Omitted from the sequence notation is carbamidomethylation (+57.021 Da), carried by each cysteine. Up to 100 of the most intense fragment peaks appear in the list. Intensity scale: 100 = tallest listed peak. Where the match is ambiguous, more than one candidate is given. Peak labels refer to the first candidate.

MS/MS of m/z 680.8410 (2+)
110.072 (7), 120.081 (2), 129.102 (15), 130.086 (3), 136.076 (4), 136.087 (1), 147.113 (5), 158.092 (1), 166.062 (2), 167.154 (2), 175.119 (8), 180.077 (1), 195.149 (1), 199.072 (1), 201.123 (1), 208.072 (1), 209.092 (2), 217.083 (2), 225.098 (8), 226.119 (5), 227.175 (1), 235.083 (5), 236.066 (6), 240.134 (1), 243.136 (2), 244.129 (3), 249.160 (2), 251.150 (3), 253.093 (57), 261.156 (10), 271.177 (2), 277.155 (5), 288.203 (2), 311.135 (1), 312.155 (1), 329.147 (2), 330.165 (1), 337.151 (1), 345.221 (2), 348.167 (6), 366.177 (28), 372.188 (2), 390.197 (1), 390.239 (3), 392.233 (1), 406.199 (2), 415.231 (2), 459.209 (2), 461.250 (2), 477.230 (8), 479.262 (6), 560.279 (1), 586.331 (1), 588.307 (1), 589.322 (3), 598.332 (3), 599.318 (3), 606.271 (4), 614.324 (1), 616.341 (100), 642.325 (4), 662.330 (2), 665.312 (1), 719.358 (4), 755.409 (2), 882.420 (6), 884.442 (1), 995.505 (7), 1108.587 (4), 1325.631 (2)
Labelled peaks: b2 = 253.093; b3 = 366.177; y1-H2O = 129.102; y2 = 261.156; y4 = 477.230; a2 = 225.098; y8 = 995.505; imm. H = 110.072; b4 = 479.262; y7 = 882.420; b3-H2O = 348.167; b2-H2O = 235.083; y1 = 147.113; int(LY) = 277.155; y6 = 719.358; imm. Y = 136.076; y9 = 1108.587; b5 = 642.325; y5 = 606.271; y1-NH3 = 130.086; y2-NH3 = 244.129; int(HL) = 251.150; int(LLY) = 390.239; int(LY-CO) = 249.160; b6 = 755.409; y3-H2O = 372.188; int(YLE) = 406.199; int(ES) = 217.083; int(LESE) = 459.209; int(LE) = 243.136; b4-H2O = 461.250; int(LL) = 227.175; int(ES-H2O) = 199.072; y10-H2O²⁺ = 614.324; y3 = 390.197; int(LES-H2O) = 312.155; int(LES) = 330.165
Match: DHLLYLESENK
Certainty: near certain, 99%
Mods: none
Formula: C60H93N15O21
Theoretical neutral mass: 1359.6670 Da
Precursor mass error: +0.3 ppm
Bonds covered: 9 of 10
Protein: ADP-dependent glucokinase (LOC118267510, A0A2H1VZG5)
Location: 38-48
Organism: Spodoptera frugiperda
Residues the ladder does not order: D1-H2

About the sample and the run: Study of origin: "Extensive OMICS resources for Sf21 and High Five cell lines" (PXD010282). Species listed for the study: Spodoptera frugiperda and Trichoplusia ni. Conditions of this sample: strain: Sf21; material: cells; extract: tryptic peptides, high pH reversed-phase prefractionated; method: MaxQuant Andromeda peak list, HCD FTMS. Digestion protease: trypsin. These are deconvoluted peaks, so an ion of higher charge, the precursor included, can appear at its 1+ m/z.